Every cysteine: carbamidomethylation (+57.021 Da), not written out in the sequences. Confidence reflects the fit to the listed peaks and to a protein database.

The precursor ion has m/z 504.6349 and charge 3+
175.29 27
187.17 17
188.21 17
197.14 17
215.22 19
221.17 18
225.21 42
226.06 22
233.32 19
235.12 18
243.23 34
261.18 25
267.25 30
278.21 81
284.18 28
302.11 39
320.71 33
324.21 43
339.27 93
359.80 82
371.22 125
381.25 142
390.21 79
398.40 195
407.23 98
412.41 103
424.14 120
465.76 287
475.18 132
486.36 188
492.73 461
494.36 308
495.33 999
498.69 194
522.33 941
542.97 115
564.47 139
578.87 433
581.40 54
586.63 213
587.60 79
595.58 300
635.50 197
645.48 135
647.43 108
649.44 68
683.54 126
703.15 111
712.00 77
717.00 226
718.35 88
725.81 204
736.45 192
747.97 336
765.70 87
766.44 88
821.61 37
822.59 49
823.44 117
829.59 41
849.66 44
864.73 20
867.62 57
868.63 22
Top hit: QNLIITAIQQNKK
P(correct): 99%
Alternative assignments: none
Mods: none; Elemental formula: C66H118N20O20; Precursor error: -0.2 ppm; Matched intensity: 30%; Protein: DeoR family regulatory protein (NWMN_2213, A0A0H3KA23); Location: 7-19; Protein's organism: Staphylococcus aureus; Neutral mass: 1510.883 Da
Fragment assignments: b_2-H2O = 225.21 | b_2 = 243.23 | y_3-H2O or y_6-NH3²⁺ = 371.22 | y_11³⁺ = 424.14 | y_8²⁺ = 465.76 | y_9²⁺ = 522.33 | y_10²⁺ = 578.87 | y_11²⁺ = 635.50 | y_5 = 645.48 | b_7-H2O = 736.45 | y_7 = 829.59 | b_8 = 867.62 | b_8 13C = 868.63

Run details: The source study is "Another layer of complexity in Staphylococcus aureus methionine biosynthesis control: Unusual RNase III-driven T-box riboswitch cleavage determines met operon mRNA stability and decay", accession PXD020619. Sample origin: Staphylococcus aureus subsp. aureus str. Newman. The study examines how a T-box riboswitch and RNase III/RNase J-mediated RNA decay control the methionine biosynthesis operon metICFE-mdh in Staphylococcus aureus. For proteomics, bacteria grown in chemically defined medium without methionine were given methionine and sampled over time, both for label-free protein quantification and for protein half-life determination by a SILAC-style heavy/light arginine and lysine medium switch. Sample details: strain: Newman; material: cells; medium: chemically defined medium without methionine; treatment: methionine addition after methionine deprivation; dose: 10 mM methionine. Proteins were cut into peptides with trypsin. The fragment scans are low resolution (about ±0.5 m/z).